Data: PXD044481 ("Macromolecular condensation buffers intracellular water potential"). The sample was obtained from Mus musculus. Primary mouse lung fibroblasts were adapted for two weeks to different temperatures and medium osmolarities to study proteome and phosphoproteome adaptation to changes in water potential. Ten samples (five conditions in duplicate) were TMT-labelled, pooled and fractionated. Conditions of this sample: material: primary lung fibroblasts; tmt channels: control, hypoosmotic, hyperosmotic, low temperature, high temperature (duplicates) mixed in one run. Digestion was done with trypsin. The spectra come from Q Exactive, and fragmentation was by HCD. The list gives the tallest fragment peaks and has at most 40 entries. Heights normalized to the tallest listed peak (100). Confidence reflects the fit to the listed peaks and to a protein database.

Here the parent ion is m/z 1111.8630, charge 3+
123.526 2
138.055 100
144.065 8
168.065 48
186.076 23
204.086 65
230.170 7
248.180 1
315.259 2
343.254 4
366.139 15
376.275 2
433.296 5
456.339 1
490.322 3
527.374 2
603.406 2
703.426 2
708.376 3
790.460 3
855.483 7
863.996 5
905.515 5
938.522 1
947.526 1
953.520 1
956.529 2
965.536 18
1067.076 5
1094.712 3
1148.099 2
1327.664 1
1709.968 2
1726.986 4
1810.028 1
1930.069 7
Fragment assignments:
m/z 138.055: HexNAc fragment
m/z 144.065: HexNAc fragment
m/z 168.065: HexNAc-2H2O
m/z 186.076: HexNAc-H2O
m/z 204.086: HexNAc
m/z 230.170: tag ion
m/z 315.259: a1
m/z 343.254: b1
m/z 366.139: HexHexNAc
m/z 376.275: y1
m/z 433.296: y2
m/z 490.322: b2
m/z 603.406: b3
m/z 703.426: y5
m/z 790.460: y6
m/z 863.996: Y0(2+)
m/z 953.520: y7
m/z 965.536: Y1(2+)
m/z 1067.076: Y2(2+)
m/z 1148.099: Y3(2+)
m/z 1726.986: Y0
m/z 1930.069: Y1
Candidate sequences: {"[+229.1629]-LFLGNYSGNVGK[+229.1629] carrying about 1607 Da of N-glycan of unsettled composition": "probable"}
Measured neutral mass: 3332.567 Da